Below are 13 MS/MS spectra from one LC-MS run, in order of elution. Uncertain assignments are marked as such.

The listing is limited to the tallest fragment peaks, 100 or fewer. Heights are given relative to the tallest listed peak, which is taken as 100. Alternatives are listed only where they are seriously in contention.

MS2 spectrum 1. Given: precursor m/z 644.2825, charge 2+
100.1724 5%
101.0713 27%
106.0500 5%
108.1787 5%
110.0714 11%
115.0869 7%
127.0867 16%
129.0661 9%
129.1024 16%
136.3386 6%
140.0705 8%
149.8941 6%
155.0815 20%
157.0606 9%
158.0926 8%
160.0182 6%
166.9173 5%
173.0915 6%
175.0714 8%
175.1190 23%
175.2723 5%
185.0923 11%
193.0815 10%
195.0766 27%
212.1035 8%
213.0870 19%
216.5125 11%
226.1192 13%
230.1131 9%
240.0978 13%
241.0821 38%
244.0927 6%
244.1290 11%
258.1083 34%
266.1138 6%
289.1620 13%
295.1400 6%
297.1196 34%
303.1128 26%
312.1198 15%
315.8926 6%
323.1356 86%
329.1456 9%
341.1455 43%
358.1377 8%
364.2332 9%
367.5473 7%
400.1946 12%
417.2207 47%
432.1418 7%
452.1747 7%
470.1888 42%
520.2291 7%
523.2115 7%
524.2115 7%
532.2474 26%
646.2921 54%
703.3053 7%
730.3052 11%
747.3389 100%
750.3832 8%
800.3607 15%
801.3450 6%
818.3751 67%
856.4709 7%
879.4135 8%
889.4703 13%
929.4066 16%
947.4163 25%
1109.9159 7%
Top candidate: [-17.0265]-QTQEATNDQNR
P(correct): 0.99
Runners-up: nothing close
Mods: cyclisation to pyroglutamate on the N-terminus
Taxon: Homo sapiens
Peak identities: 175.1190 is y1, 289.1620 is y2, 417.2207 is y3, 532.2474 is y4, 646.2921 is y5, 747.3389 is y6, 818.3751 is y7, 947.4163 is y8, 213.0870 is b2, 341.1455 is b3, 470.1888 is b4, 158.0926 is y1-NH3, 400.1946 is y3-NH3, 730.3052 is y6-NH3, 800.3607 is y7-H2O, 801.3450 is y7-NH3, 929.4066 is y8-H2O, 195.0766 is b2-H2O, 323.1356 is b3-H2O, 452.1747 is b4-H2O, 523.2115 is b5-H2O, 185.0923 is a2, 155.0815 is int. AT-H2O, 173.0915 is int. AT, 212.1035 is int. TQ-H2O, 230.1131 is int. TQ, 240.0978 is int. QE-H2O, 244.0927 is int. DQ, 258.1083 is int. QE, 329.1456 is int. QEA, 358.1377 is int. NDQ, 101.0713 is imm. Q

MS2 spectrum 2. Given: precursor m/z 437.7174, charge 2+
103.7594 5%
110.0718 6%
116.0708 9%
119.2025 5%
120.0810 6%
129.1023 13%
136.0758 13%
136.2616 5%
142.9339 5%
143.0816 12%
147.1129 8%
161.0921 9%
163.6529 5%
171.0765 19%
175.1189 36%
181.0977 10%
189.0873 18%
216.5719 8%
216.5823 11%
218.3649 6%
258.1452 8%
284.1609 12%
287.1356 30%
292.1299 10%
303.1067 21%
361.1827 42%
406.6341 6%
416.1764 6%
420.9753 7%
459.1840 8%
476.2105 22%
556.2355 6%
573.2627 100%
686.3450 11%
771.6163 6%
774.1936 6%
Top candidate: STLPDADR
P(correct): 0.99
Runners-up: nothing close
Mods: none
Taxon: Homo sapiens
Peak identities: 175.1189 is y1, 361.1827 is y3, 476.2105 is y4, 573.2627 is y5, 287.1356 is y5 2+, 686.3450 is y6, 189.0873 is b2, 459.1840 is y4-NH3, 556.2355 is y5-NH3, 171.0765 is b2-H2O, 284.1609 is b3-H2O, 161.0921 is a2

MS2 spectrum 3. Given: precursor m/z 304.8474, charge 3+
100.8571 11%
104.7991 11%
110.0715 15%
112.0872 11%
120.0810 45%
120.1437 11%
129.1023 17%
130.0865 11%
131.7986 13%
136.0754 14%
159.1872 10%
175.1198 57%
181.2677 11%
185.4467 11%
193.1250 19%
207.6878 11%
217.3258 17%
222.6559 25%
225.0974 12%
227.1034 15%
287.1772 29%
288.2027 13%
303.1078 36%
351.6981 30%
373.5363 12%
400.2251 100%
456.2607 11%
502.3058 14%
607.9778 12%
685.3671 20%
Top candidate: LPEEIRR
P(correct): 0.95
Runners-up: nothing close
Mods: none
Peak identities: 175.1198 is y1, 222.6559 is y3 2+, 287.1772 is y4 2+, 351.6981 is y5 2+, 400.2251 is y6 2+, 685.3671 is y5-NH3, 227.1034 is int. PE, 112.0872 is imm. R-NH3

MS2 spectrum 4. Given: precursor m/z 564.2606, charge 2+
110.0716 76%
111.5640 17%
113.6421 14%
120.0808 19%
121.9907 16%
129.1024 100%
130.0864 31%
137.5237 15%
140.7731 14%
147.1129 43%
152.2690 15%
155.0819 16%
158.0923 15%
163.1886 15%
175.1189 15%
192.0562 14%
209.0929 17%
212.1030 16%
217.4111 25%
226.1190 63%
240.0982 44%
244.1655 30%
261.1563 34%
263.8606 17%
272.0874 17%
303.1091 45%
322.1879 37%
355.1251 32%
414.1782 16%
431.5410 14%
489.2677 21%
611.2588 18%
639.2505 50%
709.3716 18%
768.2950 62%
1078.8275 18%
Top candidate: [-17.0265]-QQDFHEVNK
P(correct): 0.99
Runners-up: nothing close
Mods: cyclisation to pyroglutamate on the N-terminus
Taxon: Homo sapiens
Peak identities: 147.1129 is y1, 261.1563 is y2, 489.2677 is y4, 240.0982 is b2, 355.1251 is b3, 639.2505 is b5, 768.2950 is b6, 129.1024 is y1-H2O, 130.0864 is y1-NH3, 212.1030 is a2, 611.2588 is a5, 414.1782 is int. FHE, 110.0716 is imm. H, 120.0808 is imm. F

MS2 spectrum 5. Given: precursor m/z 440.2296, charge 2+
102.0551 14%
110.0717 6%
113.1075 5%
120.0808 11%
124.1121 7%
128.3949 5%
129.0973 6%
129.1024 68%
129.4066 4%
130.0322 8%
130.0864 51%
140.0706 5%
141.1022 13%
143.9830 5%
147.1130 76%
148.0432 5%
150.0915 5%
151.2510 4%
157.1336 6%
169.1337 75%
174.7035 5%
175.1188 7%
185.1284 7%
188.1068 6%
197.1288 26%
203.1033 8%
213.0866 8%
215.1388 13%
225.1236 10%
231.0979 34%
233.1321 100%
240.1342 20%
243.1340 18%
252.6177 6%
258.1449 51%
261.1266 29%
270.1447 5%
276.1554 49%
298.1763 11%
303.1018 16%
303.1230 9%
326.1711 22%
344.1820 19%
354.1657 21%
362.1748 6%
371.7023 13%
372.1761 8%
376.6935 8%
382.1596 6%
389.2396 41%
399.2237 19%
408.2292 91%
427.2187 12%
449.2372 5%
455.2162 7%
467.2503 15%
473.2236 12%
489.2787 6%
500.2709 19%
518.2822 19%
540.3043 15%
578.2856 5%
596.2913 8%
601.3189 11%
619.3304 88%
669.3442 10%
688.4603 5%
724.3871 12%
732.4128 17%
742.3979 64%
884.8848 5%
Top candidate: M[+15.9949]LTELEK
P(correct): 0.99
Runners-up: nothing close
Mods: oxidation on M1
Taxon: Homo sapiens
Peak identities: 147.1130 is y1, 276.1554 is y2, 389.2396 is y3, 518.2822 is y4, 619.3304 is y5, 732.4128 is y6, 261.1266 is b2, 362.1748 is b3, 129.1024 is y1-H2O, 130.0864 is y1-NH3, 258.1449 is y2-H2O, 500.2709 is y4-H2O, 601.3189 is y5-H2O, 197.1288 is b2-CH4SO, 298.1763 is b3-CH4SO, 427.2187 is b4-CH4SO, 540.3043 is b5-CH4SO, 669.3442 is b6-CH4SO, 233.1321 is a2, 408.2292 is precursor-CH4SO 2+, 326.1711 is int. LTE-H2O, 344.1820 is int. LTE, 354.1657 is int. ELE-H2O, 372.1761 is int. ELE, 473.2236 is int. TELE, 102.0551 is imm. E

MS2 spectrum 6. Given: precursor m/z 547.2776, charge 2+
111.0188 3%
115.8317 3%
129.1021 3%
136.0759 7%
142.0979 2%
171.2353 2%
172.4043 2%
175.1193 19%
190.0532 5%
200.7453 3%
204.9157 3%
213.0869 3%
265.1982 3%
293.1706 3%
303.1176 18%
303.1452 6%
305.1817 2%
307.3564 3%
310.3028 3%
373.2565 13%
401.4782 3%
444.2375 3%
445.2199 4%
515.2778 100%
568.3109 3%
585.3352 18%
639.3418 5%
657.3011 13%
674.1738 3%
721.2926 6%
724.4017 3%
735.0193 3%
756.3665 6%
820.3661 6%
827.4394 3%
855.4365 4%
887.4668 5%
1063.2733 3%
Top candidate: [+42.0106]-M[+15.9949]YRPDVVR
P(correct): 0.99
Runners-up: nothing close
Mods: acetylation on the N-terminus and oxidation on M1
Taxon: Homo sapiens
Peak identities: 175.1193 is y1, 373.2565 is y3, 585.3352 is y5, 293.1706 is y5 2+, 190.0532 is b1, 721.2926 is b5, 820.3661 is b6, 568.3109 is y5-NH3, 724.4017 is y6-NH3, 887.4668 is y7-NH3, 444.2375 is y7-NH3 2+, 445.2199 is b3-CH4SO, 657.3011 is b5-CH4SO, 756.3665 is b6-CH4SO, 855.4365 is b7-CH4SO, 515.2778 is precursor-CH4SO 2+, 136.0759 is imm. Y

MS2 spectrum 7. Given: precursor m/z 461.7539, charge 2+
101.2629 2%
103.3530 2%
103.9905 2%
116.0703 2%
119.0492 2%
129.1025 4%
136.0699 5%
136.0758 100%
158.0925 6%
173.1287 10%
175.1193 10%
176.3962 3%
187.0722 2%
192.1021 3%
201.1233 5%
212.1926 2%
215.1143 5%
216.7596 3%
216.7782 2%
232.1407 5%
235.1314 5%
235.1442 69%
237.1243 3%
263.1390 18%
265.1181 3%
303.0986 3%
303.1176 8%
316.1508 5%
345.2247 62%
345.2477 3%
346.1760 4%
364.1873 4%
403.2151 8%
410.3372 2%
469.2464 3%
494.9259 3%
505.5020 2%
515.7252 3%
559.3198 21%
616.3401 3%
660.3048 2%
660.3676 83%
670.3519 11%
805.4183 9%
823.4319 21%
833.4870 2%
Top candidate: VYTVDLGR
P(correct): 0.99
Runners-up: nothing close
Mods: none
Taxon: Homo sapiens
Peak identities: 175.1193 is y1, 232.1407 is y2, 345.2247 is y3, 559.3198 is y5, 660.3676 is y6, 823.4319 is y7, 263.1390 is b2, 364.1873 is b3, 158.0925 is y1-NH3, 215.1143 is y2-NH3, 805.4183 is y7-H2O, 403.2151 is y7-H2O 2+, 346.1760 is b3-H2O, 235.1442 is a2, 173.1287 is int. TV-CO, 201.1233 is int. TV, 237.1243 is int. YT-CO, 265.1181 is int. YT, 316.1508 is int. TVD, 136.0758 is imm. Y

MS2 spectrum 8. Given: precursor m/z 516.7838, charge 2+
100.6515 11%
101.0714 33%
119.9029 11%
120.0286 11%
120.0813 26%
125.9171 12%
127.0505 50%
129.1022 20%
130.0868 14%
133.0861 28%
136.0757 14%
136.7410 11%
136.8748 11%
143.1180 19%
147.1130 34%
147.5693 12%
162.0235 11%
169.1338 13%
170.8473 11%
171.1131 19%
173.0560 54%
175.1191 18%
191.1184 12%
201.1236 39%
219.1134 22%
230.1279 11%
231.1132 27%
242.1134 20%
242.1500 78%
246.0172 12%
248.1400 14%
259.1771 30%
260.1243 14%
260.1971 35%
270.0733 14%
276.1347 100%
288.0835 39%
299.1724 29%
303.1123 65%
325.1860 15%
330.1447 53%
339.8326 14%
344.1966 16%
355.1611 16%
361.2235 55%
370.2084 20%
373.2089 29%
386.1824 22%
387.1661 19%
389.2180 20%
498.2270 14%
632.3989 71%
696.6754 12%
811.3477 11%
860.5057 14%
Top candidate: GDDLSTAILK
P(correct): 0.85
Runners-up: none of these - 0.15
Mods: none
Taxon: Homo sapiens
Peak identities: 147.1130 is y1, 260.1971 is y2, 632.3989 is y6, 860.5057 is y8, 173.0560 is b2, 288.0835 is b3, 129.1022 is y1-H2O, 130.0868 is y1-NH3, 270.0733 is b3-H2O

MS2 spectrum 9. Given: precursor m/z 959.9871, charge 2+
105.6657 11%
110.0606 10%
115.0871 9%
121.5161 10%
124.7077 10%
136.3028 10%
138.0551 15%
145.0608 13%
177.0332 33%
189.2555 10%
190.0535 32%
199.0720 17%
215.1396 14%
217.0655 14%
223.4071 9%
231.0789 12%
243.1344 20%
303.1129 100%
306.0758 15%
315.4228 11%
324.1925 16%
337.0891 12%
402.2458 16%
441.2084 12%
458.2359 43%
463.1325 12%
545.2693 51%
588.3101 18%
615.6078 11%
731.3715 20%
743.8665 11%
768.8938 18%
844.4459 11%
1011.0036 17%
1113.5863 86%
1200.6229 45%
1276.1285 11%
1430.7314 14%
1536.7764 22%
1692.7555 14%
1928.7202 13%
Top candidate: no reliable match

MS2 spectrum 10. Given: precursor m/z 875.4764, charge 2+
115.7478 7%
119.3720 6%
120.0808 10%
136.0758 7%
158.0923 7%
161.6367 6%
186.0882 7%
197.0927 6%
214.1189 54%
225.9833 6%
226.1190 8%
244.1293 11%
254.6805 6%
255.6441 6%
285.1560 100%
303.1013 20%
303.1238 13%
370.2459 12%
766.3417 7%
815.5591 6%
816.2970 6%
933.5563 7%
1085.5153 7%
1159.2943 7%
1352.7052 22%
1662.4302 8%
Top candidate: VNAIPFTYEQLDVLK
P(correct): 0.60
Runners-up: none of these - 0.40
Peak identities: 1352.7052 is y11, 214.1189 is b2, 285.1560 is b3, 197.0927 is b2-NH3, 158.0923 is int. NA-CO, 186.0882 is int. NA, 766.3417 is int. PFTYEQ, 120.0808 is imm. F, 136.0758 is imm. Y

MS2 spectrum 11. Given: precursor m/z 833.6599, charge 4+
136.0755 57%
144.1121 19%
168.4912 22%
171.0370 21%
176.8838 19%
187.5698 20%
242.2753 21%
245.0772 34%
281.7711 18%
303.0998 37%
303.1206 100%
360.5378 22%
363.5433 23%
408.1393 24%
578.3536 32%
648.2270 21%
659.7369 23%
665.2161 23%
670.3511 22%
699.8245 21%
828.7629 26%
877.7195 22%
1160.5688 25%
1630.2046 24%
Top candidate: DEYYSRPLQVM[+15.9949]AAYQQIVGGVNYYFNVK
P(correct): 0.60
Runners-up: none of these - 0.40
Peak identities: 670.3511 is y5, 1160.5688 is y10, 245.0772 is b2, 408.1393 is b3, 699.8245 is b11 2+, 136.0755 is imm. Y

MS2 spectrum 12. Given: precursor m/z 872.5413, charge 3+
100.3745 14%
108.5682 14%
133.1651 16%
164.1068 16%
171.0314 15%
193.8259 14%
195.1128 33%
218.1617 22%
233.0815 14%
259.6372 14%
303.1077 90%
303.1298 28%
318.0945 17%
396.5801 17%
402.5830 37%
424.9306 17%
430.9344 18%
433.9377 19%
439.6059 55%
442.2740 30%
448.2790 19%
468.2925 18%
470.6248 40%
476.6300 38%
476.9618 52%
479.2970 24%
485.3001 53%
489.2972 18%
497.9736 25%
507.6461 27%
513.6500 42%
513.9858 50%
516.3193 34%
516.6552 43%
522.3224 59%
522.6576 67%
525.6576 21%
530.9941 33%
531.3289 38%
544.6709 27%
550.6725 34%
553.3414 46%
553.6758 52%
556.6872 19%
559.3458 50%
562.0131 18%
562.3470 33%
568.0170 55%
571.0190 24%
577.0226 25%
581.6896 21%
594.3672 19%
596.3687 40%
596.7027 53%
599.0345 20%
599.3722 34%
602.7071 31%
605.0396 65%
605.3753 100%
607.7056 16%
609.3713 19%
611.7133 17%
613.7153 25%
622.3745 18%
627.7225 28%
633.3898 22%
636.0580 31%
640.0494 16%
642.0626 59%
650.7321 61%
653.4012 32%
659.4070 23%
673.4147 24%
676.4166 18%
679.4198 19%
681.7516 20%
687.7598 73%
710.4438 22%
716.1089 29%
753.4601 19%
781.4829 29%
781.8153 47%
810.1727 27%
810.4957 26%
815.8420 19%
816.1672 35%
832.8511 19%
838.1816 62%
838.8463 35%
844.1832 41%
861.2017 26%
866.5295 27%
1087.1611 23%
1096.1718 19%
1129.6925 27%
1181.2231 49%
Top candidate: unidentified

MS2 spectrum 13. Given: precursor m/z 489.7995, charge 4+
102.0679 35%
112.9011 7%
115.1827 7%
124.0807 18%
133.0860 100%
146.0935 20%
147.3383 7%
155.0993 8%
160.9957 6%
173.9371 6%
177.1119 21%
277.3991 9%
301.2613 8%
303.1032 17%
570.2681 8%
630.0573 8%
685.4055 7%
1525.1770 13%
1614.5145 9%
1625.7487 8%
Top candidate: unidentified

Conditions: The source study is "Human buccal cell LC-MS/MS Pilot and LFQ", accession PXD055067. Taxonomy: Homo sapiens. TRIzol protein extraction from buccal cells, buffer exchange to ammonium bicarbonate, ethyl acetate detergent removal, Lys-C/trypsin digestion; nanoLC C18 EasySpray 2 h gradient, Q Exactive HF-X top20 DDA, label-free quantification. Sample details: material: buccal epithelial cells; clinical group: healthy control. Enzyme used for proteolysis: trypsin. Setup: Q Exactive HF-X, HCD.